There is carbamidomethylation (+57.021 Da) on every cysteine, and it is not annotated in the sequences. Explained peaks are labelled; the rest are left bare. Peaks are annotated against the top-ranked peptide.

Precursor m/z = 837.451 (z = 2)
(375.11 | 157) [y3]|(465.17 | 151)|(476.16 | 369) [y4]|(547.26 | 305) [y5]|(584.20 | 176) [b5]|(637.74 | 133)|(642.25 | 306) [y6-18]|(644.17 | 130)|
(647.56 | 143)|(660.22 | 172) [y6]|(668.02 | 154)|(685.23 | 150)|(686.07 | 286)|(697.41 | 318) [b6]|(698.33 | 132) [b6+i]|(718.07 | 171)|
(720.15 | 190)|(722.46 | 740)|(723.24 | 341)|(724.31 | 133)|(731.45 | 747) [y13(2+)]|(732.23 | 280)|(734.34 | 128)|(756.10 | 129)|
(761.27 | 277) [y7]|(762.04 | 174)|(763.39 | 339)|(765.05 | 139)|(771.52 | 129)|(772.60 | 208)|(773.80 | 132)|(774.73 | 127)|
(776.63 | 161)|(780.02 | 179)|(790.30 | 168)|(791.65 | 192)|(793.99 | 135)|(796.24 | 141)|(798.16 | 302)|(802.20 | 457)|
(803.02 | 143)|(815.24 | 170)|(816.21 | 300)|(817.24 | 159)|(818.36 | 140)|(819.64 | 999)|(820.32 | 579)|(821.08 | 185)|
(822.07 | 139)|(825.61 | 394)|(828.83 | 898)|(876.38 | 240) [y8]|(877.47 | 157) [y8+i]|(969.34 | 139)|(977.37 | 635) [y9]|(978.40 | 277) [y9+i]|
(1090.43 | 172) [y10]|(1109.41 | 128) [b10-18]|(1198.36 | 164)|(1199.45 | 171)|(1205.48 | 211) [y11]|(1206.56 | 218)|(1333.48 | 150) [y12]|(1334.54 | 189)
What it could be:
* LVQQDLTDTLATLDK [99%]
PTMs: none
Monoisotopic mass: 1672.8883 Da
Intensity explained: 31%
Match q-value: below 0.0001
Source protein: Mechanosensitive channel MscK (mscK, P77338)
Residues: 66-80
Measured neutral mass: 1672.887 Da
Stretches of unproven order: L1-V2, L13-K15

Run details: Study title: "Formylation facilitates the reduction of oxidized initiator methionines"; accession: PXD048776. The sample comes from Escherichia coli. Sample details: method: C18 nanoLC, Orbitrap Fusion Lumos, positive mode, DDA CID. The protein sample was treated with trypsin for digestion. MS2 fragmentation method: CID. Fragment m/z values are accurate only to about 0.5.